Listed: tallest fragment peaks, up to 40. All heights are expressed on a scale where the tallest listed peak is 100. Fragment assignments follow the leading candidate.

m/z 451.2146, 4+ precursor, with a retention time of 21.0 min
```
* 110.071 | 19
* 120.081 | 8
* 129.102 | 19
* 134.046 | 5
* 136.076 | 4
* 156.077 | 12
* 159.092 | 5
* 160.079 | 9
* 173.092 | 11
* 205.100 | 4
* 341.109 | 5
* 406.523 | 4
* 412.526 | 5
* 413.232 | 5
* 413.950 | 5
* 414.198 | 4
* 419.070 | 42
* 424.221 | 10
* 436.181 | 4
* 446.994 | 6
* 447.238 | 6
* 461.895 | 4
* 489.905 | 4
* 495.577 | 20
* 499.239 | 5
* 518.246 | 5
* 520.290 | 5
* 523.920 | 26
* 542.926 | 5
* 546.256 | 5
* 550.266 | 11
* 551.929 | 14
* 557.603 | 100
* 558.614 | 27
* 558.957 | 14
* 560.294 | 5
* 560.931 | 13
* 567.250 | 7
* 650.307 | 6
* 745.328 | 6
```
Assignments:
m/z 205.100: y1
m/z 560.294: y4
m/z 424.221: y6++
m/z 550.266: y8++
m/z 650.307: y10++
m/z 523.920: y12+++
m/z 557.603: y13+++
m/z 110.071: immonium H
m/z 159.092: immonium W
Likeliest peptide: MTNRAEHDRMARQW
Confidence: high
Next best: none close
Elemental formula: C73H116N28O22S2
Share of listed intensity explained: 39%
Residues the ladder does not order: N3-R4, A5-E6, H7-D8, R9-M10, A11-Q13

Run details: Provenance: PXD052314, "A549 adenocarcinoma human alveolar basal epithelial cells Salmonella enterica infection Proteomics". Species in the dataset: Escherichia coli and Homo sapiens. Conditions of this sample: strain: A549; material: cells. The peptides went into the measurement without being digested by a protease. The peptide ions were fragmented by HCD; the mass spectrometer was Orbitrap Exploris 480.